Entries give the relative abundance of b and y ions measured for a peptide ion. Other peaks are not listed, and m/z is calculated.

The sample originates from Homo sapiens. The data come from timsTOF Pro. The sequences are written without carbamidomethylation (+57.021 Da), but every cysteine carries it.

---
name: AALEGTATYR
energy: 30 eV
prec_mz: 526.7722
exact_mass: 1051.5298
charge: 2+
ions:
- [256.166, 4, "b3"]
- [338.182, 6, "y2"]
- [385.208, 9, "b4"]
- [439.230, 12, "y3"]
- [442.230, 3, "b5"]
- [510.267, 26, "y4"]
- [543.277, 5, "b6"]
- [611.315, 29, "y5"]
- [668.336, 13, "y6"]
- [797.379, 100, "y7"]
- [910.463, 20, "y8"]
- [981.500, 7, "y9"]

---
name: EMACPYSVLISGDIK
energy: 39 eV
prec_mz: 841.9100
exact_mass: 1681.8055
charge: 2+
ions:
- [260.197, 83, "y2"]
- [332.127, 68, "b3"]
- [492.158, 63, "b4"]
- [519.277, 100, "y5"]
- [632.361, 66, "y6"]
- [745.445, 72, "y7"]
- [844.514, 67, "y8"]
- [931.546, 20, "y9"]
- [1094.609, 23, "y10"]
- [1191.662, 43, "y11"]
- [1351.693, 72, "y12"]

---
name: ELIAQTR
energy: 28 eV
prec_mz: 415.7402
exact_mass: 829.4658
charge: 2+
ions:
- [276.167, 21, "y2"]
- [404.225, 18, "y3"]
- [475.262, 100, "y4"]
- [588.346, 82, "y5"]
- [701.430, 21, "y6"]

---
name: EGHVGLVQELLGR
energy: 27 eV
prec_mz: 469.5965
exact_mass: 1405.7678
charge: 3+
ions:
- [345.224, 91, "y3"]
- [423.199, 27, "b4"]
- [458.309, 100, "y4"]
- [480.220, 52, "b5"]
- [587.351, 62, "y5"]
- [593.304, 86, "b6"]
- [692.373, 76, "b7"]
- [715.410, 58, "y6"]
- [820.431, 59, "b8"]
- [949.474, 58, "b9"]

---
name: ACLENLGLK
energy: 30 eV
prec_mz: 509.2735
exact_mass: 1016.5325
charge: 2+
ions:
- [260.197, 34, "y2"]
- [317.218, 38, "y3"]
- [345.159, 18, "b3"]
- [430.302, 22, "y4"]
- [474.202, 42, "b4"]
- [544.345, 22, "y5"]
- [673.388, 78, "y6"]
- [786.472, 100, "y7"]
- [946.503, 10, "y8"]

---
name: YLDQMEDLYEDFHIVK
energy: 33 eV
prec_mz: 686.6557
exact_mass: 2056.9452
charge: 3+
ions:
- [277.155, 100, "b2"]
- [359.265, 26, "y3"]
- [392.182, 38, "b3"]
- [496.324, 58, "y4"]
- [520.240, 30, "b4"]
- [525.766, 47, "y8^2"]
- [639.822, 57, "y10^2"]
- [643.393, 50, "y5"]
- [651.281, 19, "b5"]
- [758.420, 41, "y6"]
- [769.863, 43, "y12^2"]
- [780.323, 8, "b6"]
- [833.893, 32, "y13^2"]
- [887.462, 24, "y7"]
- [891.406, 43, "y14^2"]
- [895.350, 42, "b7"]
- [947.948, 40, "y15^2"]
- [1008.434, 26, "b8"]
- [1050.526, 28, "y8"]
- [1163.609, 23, "y9"]
- [1278.636, 40, "y10"]
- [1407.679, 24, "y11"]
- [1538.720, 12, "y12"]

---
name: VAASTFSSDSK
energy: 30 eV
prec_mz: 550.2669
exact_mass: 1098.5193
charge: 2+
ions:
- [242.150, 85, "b3"]
- [436.204, 91, "y4"]
- [523.236, 100, "y5"]
- [771.352, 68, "y7"]
- [858.384, 90, "y8"]
- [929.421, 51, "y9"]
- [1000.458, 57, "y10"]

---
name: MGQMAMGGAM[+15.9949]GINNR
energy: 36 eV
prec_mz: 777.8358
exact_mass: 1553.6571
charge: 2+
ions:
- [317.128, 53, "b3"]
- [448.168, 60, "b4"]
- [573.310, 10, "y5"]
- [650.246, 100, "b6"]
- [720.346, 46, "y6"]
- [905.426, 46, "y9"]
- [1036.466, 49, "y10"]
- [1107.503, 48, "y11"]

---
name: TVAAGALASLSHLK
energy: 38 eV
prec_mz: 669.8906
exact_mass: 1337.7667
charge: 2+
ions:
- [272.160, 46, "b3"]
- [397.256, 32, "y3"]
- [400.219, 68, "b5"]
- [484.288, 74, "y4"]
- [597.372, 57, "y5"]
- [684.404, 44, "y6"]
- [755.441, 100, "y7"]
- [868.525, 28, "y8"]
- [939.562, 78, "y9"]
- [996.584, 82, "y10"]
- [1067.621, 63, "y11"]
- [1138.658, 37, "y12"]

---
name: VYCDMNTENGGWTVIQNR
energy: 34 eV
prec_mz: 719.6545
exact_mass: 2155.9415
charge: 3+
ions:
- [530.305, 84, "y4"]
- [629.373, 86, "y5"]
- [669.237, 77, "b5"]
- [730.421, 62, "y6"]
- [744.863, 100, "y13^2"]
- [783.280, 29, "b6"]
- [1144.586, 38, "y10"]

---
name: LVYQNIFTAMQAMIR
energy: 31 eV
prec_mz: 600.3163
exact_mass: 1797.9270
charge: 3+
ions:
- [419.243, 40, "y3"]
- [490.281, 49, "y4"]
- [504.282, 75, "b4"]
- [618.325, 65, "b5"]
- [618.339, 40, "y5"]
- [731.409, 43, "b6"]
- [749.380, 81, "y6"]
- [820.417, 83, "y7"]
- [878.477, 78, "b7"]
- [921.464, 41, "y8"]
- [1068.533, 100, "y9"]

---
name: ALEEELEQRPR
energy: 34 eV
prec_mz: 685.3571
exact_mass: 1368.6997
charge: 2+
ions:
- [272.172, 22, "y2"]
- [556.331, 55, "y4"]
- [572.256, 43, "b5"]
- [685.340, 58, "b6"]
- [685.374, 100, "y5"]
- [798.458, 43, "y6"]
- [942.441, 41, "b8"]
- [1056.543, 33, "y8"]
- [1185.586, 31, "y9"]
- [1195.595, 5, "b10"]